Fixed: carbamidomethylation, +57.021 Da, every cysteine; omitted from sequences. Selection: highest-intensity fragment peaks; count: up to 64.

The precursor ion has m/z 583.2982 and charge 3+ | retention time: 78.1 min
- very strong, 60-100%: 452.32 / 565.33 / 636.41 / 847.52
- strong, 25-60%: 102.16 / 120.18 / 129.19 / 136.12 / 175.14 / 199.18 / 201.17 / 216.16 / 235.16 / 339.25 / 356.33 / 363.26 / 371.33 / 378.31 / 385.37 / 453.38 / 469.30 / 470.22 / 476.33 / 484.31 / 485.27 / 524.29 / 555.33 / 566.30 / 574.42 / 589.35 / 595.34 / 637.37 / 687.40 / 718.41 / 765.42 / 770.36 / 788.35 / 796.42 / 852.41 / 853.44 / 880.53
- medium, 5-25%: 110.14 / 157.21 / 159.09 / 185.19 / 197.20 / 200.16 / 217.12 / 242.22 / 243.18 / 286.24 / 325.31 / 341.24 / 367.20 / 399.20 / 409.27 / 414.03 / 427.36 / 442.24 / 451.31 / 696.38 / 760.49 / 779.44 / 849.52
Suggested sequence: QIN(+0.98)LPTEVSEAIYNR (0.30) or Q(+0.98)INLPTEVSEAIYNR (0.15) or QINLPTEVSEAIYN(+0.98)R (0.15) or QINLPTEVSEAIYNR as its M+1 isotope (0.05) or other (0.35)
Precursor neutral mass: 1746.873 Da
Fragment matches (first sequence): immonium Y (136.12); y1 (175.14); b2 (242.22); b3-H2O (339.25); b7²⁺ (399.20); a4 (442.24); y3 (452.32); y3 M+1 (453.38); b4 (470.22); y8²⁺ (476.33); y4 (565.33); y4 M+1 (566.30); y5 (636.41); y5 M+1 (637.37); y12²⁺ (696.38); y6 (765.42); b7-H2O (779.44); y7 (852.41); y7 M+1 (853.44)

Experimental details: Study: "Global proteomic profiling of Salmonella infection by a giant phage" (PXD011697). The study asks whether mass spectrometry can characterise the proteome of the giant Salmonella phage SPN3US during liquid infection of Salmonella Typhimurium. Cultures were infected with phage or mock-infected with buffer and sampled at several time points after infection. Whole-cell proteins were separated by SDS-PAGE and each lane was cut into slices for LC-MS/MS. Sample conditions: organism: Salmonella enterica serovar Typhimurium; material: cells; medium: M9CA medium with glucose. enzyme=trypsin. Instrument for these spectra: Orbitrap Fusion Lumos. Fragments were measured at unit resolution, so match them within 0.5 m/z.